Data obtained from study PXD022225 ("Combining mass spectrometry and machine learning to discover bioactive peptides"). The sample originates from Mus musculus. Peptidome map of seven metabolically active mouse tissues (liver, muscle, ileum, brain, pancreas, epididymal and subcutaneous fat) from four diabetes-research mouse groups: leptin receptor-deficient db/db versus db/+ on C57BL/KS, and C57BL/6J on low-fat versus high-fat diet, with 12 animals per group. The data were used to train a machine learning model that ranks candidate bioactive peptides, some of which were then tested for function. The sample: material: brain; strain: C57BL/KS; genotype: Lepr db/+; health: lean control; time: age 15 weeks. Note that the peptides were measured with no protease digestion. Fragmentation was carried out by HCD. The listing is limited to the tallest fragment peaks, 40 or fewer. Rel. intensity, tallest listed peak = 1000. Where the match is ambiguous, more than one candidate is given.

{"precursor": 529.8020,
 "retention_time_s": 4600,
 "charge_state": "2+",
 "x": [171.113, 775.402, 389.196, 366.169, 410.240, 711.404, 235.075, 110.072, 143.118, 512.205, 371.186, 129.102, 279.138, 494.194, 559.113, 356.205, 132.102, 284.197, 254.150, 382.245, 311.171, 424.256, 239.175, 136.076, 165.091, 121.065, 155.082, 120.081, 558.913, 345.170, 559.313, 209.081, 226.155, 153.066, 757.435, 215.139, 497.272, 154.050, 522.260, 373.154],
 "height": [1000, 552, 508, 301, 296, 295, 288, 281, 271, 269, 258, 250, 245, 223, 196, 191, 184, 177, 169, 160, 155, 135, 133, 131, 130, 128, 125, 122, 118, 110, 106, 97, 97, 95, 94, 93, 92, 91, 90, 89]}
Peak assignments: y1 at 132.102 | a2 at 143.118 | b2 at 171.113 | y2-CH4SO at 215.139 | internal-PGV at 254.150 | y2 at 279.138 | b3 at 284.197 | internal-PGVG at 311.171 | y3 at 366.169 | internal-PGVGV at 410.240 | internal-PGVGVS at 497.272 | y5 at 522.260 | y8-CH4SO at 711.404 | y8 at 775.402
Hits:
1. VALPGVGVSM(ox)L (prob. 0.99)
Chemical formula: C47H83N11O14S; Precursor mass error: +5.0 ppm; Matched intensity: 47%; Backbone bonds with an ion: 6 of 10; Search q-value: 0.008; Observed mass: 1057.589 Da; Order taken from the database: V1-A2, P4-V6, G7-V8